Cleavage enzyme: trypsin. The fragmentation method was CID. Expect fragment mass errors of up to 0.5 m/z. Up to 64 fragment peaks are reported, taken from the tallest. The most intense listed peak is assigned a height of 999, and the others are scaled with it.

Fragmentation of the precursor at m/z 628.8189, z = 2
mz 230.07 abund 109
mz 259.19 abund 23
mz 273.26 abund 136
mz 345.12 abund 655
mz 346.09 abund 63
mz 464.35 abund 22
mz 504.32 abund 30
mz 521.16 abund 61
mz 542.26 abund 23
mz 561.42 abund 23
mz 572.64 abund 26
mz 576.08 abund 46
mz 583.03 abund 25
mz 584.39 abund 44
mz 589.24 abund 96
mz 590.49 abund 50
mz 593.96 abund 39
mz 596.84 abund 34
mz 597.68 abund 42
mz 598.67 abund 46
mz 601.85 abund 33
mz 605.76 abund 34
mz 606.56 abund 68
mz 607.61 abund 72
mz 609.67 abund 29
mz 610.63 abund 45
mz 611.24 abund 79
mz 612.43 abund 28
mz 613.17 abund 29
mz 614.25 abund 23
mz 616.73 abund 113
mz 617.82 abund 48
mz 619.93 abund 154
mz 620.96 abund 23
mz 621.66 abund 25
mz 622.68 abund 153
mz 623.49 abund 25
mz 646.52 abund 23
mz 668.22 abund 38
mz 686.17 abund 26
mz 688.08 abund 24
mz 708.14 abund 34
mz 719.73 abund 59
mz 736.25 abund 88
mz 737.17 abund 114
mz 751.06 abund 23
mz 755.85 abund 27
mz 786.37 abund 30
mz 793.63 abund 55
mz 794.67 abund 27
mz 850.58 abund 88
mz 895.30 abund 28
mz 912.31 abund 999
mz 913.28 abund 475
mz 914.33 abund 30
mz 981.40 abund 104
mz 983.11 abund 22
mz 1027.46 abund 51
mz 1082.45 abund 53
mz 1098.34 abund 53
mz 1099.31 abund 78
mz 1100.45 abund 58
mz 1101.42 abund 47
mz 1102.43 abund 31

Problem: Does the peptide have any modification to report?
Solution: Yes, it has a TMT 6/10/11-plex tag on the N-terminus.

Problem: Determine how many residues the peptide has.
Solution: A total of 9 residues.

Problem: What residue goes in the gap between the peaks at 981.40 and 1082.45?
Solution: A difference of 101.05 is observed; it matches threonine (T), residue mass 101.05.

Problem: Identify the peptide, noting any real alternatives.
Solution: (tmt)-DPFFGGMTR
Chance of being right: 99%

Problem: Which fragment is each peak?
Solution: 345.12 (b1), 521.16 (y5), 589.24 (b3), 619.93 (parent-H2O²⁺), 668.22 (y6), 736.25 (b4), 895.30 (y8-NH3), 912.31 (y8), 913.28 (y8 isotope), 981.40 (b7), 1082.45 (b8)